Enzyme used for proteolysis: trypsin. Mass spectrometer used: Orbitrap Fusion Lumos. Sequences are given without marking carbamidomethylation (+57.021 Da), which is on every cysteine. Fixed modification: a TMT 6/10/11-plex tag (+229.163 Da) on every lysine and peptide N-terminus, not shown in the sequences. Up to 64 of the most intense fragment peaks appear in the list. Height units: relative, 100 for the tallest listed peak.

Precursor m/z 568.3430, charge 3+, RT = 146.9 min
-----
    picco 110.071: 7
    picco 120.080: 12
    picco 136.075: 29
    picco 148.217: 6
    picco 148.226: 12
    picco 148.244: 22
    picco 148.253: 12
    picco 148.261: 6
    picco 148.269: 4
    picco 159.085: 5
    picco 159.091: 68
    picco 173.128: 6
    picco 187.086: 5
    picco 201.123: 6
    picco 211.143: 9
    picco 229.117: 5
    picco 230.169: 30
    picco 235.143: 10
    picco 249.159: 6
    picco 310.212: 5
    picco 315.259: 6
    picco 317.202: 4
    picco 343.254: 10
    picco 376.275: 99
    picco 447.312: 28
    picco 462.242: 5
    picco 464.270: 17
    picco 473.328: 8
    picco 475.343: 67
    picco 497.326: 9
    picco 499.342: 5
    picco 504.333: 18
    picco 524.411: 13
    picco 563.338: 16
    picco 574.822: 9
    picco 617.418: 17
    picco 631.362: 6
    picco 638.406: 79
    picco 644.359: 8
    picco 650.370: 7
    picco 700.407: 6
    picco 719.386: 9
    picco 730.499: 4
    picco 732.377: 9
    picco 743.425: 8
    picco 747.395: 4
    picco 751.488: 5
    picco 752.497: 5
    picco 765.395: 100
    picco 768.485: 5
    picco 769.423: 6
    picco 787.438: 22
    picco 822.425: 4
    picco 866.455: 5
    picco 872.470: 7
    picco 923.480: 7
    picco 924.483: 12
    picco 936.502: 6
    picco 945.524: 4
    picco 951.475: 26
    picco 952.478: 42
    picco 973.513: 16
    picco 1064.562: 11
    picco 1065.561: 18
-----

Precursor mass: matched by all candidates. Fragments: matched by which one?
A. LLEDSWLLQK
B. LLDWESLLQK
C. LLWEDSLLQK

A, peptide LLEDSWLLQK.

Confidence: very high
Assignments: y1+ = 376.275; Imm-W = 159.091; tag ion = 230.169; b5+ = 787.438; y2+ = 504.333; y3+ = 617.418; b6+ = 973.513; b1+ = 343.254; b4+ = 700.407; a1+ = 315.259; b5-H2O+ = 769.423; y4+ = 730.499; a6+ = 945.524